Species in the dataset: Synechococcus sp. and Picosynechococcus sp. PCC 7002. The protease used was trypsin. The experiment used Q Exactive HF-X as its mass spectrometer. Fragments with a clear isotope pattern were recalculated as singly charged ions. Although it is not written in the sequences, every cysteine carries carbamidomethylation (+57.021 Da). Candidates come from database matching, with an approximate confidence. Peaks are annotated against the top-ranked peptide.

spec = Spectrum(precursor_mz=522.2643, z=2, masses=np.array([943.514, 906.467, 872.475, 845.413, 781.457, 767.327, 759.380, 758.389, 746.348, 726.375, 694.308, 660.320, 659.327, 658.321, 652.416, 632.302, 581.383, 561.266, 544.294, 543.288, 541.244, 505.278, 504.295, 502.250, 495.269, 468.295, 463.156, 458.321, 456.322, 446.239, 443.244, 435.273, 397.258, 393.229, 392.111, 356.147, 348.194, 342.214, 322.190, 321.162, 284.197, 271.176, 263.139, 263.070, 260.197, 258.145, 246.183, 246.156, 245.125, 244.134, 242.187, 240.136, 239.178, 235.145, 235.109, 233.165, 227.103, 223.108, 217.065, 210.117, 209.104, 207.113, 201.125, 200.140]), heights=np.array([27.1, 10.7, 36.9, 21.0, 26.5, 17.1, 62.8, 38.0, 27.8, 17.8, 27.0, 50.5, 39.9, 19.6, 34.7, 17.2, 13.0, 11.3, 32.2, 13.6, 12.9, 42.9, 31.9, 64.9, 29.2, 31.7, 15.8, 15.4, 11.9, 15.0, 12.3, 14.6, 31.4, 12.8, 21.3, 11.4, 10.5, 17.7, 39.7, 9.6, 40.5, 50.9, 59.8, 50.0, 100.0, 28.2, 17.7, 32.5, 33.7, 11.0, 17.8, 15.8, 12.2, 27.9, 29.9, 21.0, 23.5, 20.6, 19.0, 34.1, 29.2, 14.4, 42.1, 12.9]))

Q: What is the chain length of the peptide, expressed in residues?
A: Length: 9 residues.

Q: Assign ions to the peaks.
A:
260.197  y2
397.258  y3
468.295  y4
581.383  y5
652.416  y6
781.457  y7
263.070  b2
392.111  b3
463.156  b4
242.187  y2-H2O

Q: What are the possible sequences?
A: M[+15.9949]DEAIAHLK
How sure: 99%

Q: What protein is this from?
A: Glutamyl-tRNA reductase (hemA, B1XLK6, Picosynechococcus sp.), residues 28 to 36.

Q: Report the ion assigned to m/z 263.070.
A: The peak at m/z 263.070 is b2: the first 2 residues (MD), charge 1+.

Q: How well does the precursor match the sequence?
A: m/z (calc) = 522.2631; error = +2.2 ppm.